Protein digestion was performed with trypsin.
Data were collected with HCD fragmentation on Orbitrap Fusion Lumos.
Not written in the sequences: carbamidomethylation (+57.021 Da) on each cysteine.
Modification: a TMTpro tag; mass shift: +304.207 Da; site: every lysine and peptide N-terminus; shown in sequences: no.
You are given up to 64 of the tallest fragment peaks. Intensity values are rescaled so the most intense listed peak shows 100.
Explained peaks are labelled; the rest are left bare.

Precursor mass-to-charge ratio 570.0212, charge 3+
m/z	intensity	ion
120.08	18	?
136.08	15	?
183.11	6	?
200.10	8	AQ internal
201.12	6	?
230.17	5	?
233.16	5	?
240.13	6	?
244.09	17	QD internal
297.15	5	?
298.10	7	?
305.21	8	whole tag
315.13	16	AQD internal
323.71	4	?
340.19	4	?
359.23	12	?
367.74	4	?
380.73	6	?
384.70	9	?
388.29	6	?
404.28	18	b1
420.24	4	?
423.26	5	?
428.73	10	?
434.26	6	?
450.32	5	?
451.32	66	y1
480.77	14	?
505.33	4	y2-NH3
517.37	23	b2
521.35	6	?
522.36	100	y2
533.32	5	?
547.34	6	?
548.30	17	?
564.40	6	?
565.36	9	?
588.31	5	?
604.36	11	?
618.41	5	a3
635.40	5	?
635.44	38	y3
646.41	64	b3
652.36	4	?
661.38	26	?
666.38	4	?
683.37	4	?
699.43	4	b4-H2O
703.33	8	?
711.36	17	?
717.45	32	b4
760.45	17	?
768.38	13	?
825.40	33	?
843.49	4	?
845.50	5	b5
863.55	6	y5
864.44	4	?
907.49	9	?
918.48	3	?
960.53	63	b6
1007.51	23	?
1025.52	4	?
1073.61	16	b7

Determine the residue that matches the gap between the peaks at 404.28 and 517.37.
They sit 113.09 apart, and that matches leucine or isoleucine (L/I) (residue mass 113.08).

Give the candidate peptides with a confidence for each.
{"VLEAQDLIAK": "99%"}